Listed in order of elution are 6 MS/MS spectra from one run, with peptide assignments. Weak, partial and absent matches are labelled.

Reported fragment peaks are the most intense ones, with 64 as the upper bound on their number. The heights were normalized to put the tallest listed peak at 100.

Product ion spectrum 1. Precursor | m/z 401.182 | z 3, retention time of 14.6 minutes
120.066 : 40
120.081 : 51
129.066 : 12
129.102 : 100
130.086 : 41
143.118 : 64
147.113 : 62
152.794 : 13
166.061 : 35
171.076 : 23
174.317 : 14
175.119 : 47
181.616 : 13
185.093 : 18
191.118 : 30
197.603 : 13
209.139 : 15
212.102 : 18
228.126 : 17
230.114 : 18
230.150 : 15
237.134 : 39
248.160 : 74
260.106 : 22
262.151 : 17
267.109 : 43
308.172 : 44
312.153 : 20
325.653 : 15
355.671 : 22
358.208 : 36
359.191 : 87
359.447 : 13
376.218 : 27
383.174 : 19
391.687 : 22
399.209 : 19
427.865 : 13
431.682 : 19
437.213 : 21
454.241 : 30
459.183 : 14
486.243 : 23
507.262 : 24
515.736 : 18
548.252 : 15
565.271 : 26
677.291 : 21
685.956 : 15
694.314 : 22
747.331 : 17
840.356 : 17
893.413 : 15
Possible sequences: unidentified
Observed mass: 1200.524 Da

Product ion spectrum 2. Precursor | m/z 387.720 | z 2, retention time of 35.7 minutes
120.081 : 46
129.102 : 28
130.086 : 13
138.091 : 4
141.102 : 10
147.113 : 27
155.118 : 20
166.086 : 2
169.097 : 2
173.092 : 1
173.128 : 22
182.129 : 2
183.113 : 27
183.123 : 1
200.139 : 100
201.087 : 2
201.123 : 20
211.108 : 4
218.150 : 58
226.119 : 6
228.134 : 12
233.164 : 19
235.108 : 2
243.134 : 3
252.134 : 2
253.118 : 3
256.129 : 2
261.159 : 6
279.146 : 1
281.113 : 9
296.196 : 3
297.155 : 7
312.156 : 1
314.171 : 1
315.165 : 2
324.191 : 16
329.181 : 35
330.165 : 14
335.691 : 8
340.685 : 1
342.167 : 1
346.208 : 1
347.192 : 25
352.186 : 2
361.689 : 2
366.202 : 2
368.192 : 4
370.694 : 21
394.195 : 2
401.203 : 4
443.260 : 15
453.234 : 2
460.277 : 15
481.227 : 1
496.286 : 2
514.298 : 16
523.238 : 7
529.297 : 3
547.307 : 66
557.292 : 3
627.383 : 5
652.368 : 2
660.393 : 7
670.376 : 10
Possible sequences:
  NLSIEAK [98%]
Bonds covered: 6 of 6 | Observed mass: 773.425 Da
Annotation: y1 (147.113); y2 (218.150); y3 (347.192); y4 (460.277); y5 (547.307); y6 (660.393); b2 (228.134); b3 (315.165); b5 (557.292); y1-H2O (129.102); y1-NH3 (130.086); y2-NH3 (201.123); y3-H2O (329.181); y3-NH3 (330.165); y5-H2O (529.297); b2-NH3 (211.108); b3-H2O (297.155); a2 (200.139); int(EA-CO) (173.092); int(EA) (201.087); int(IE) (243.134); int(IEA) (314.171); int(SIEA) (401.203)

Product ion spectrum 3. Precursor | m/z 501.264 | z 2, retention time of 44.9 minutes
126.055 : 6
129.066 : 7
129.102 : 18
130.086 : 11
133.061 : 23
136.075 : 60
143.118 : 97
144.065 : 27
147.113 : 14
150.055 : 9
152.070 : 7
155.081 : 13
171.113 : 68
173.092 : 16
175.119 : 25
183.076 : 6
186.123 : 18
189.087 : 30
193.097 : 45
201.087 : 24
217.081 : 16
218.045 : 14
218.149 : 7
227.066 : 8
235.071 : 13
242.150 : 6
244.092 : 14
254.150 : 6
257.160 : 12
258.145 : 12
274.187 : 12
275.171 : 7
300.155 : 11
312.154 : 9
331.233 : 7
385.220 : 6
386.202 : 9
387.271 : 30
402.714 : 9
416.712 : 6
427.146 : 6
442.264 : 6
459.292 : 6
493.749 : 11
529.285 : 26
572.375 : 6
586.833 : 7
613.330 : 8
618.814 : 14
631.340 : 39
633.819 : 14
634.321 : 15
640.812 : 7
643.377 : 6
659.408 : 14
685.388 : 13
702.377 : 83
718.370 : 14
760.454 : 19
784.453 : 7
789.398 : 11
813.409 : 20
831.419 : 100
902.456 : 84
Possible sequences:
  VAEAEDIVR [95%]
Bonds covered: 7 of 8 | Observed mass: 1000.513 Da
Annotation: y1 (175.119); y2 (274.187); y3 (387.271); y5 (631.340); y6 (702.377); y7 (831.419); y8 (902.456); b2 (171.113); b3 (300.155); y2-NH3 (257.160); y5-H2O (613.330); y7-H2O (813.409); a2 (143.118); int(AE-CO) (173.092); int(AE-H2O) (183.076); int(AE) (201.087)

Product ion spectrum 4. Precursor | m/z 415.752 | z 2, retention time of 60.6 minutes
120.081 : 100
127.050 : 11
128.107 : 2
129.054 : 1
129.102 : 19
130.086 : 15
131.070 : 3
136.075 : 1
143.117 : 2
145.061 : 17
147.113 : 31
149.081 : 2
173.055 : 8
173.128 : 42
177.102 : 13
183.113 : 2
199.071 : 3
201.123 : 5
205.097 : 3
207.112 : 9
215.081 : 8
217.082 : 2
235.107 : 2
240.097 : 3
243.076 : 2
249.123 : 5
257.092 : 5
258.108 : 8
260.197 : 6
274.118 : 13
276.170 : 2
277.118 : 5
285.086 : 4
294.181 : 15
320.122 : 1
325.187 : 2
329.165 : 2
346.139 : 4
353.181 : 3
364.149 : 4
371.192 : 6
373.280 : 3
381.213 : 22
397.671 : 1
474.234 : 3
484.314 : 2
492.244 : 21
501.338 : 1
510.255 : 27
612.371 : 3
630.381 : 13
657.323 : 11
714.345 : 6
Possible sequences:
  SIEQILK [45%]
  SLEQIIK [45%]
I/L variants: identical fragment masses.
Observed mass: 829.489 Da
Annotation for the leading candidate: y1 (147.113); y2 (260.197); y3 (373.280); y4 (501.338); y5 (630.381); b2 (201.123); y1-H2O (129.102); y1-NH3 (130.086); y4-NH3 (484.314); y5-H2O (612.371); b2-H2O (183.113); a2 (173.128); int(IEQ-H2O) (353.181); int(IEQ) (371.192)

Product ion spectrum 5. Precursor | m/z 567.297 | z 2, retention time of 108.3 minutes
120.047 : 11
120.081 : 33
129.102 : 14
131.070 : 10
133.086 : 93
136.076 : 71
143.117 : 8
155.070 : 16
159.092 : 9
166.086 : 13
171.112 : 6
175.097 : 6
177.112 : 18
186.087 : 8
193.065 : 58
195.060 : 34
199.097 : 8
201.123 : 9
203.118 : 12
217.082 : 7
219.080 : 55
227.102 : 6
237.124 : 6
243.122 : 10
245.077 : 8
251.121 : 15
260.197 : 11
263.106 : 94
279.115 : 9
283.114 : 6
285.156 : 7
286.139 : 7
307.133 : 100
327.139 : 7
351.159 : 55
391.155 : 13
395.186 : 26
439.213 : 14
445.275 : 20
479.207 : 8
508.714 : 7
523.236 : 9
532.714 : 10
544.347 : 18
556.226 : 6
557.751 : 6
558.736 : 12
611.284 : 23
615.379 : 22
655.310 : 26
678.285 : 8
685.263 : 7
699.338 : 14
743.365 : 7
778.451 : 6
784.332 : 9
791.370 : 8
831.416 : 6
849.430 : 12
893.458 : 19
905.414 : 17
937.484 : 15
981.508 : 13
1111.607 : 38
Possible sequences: no peptide assigned
Observed mass: 1132.579 Da

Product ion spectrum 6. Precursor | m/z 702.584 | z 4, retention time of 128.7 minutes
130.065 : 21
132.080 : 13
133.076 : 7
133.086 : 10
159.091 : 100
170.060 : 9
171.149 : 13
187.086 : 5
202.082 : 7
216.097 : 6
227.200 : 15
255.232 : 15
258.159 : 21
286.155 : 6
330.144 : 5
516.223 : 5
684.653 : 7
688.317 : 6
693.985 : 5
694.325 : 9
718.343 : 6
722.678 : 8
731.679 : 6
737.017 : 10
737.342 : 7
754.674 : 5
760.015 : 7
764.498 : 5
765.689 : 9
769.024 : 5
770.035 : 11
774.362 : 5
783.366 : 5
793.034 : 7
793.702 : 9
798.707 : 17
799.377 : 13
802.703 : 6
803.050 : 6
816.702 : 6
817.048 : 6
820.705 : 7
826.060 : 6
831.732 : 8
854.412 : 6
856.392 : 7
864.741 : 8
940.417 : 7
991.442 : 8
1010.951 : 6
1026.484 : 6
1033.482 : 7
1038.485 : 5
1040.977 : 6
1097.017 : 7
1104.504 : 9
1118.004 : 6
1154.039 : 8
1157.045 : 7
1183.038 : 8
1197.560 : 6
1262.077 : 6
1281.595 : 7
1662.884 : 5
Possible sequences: unknown
Observed mass: 2806.307 Da

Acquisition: Derived from Marchantia polymorpha. The sample was digested using trypsin. These are HCD spectra acquired on Orbitrap Exploris 480.